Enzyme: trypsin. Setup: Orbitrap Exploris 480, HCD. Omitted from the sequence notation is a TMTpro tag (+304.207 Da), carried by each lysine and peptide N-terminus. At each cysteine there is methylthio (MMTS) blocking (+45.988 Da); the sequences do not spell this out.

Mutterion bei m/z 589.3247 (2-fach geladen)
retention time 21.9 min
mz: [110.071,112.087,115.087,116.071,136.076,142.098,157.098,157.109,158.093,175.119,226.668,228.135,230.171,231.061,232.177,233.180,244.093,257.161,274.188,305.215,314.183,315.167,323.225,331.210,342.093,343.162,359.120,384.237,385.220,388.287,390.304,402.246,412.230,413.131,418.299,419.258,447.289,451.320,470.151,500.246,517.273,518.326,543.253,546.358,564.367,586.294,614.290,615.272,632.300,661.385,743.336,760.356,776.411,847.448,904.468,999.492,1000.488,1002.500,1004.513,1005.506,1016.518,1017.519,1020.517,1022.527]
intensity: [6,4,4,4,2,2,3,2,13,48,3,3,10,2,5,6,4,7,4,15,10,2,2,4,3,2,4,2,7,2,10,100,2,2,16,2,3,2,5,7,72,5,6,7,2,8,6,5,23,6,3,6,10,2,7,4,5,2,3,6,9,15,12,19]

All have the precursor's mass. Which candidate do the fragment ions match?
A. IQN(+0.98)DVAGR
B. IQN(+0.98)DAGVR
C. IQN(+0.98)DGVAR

B, that is, IQN(+0.98)DAGVR. Matches (b and y ions) = 9 for A, 13 for B and 9 for C.

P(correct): 0.99
Ion assignments: {"y4": 402.246, "y5": 517.273, "y1": 175.119, "y6": 632.300, "b1": 418.299, "whole tag": 305.215, "y1-NH3": 158.093, "a1": 390.304, "b4": 776.411, "y3-NH3": 314.183, "b2": 546.358, "y4-NH3": 385.220, "y2-NH3": 257.161, "b6": 904.468, "y5-NH3": 500.246, "y6-H2O": 614.290, "y7": 760.356, "b3": 661.385, "y6-NH3": 615.272, "immonium R-NH3": 112.087, "y3": 331.210, "internal QN(+0.98)": 244.093, "y2": 274.188, "internal QN(+0.98)D": 359.120, "y7-NH3": 743.336, "internal GV": 157.098, "internal AGV": 228.135, "internal N(+0.98)D": 231.061, "b5": 847.448, "y4-H2O": 384.237, "y1-H2O": 157.109, "internal DAGV": 343.162}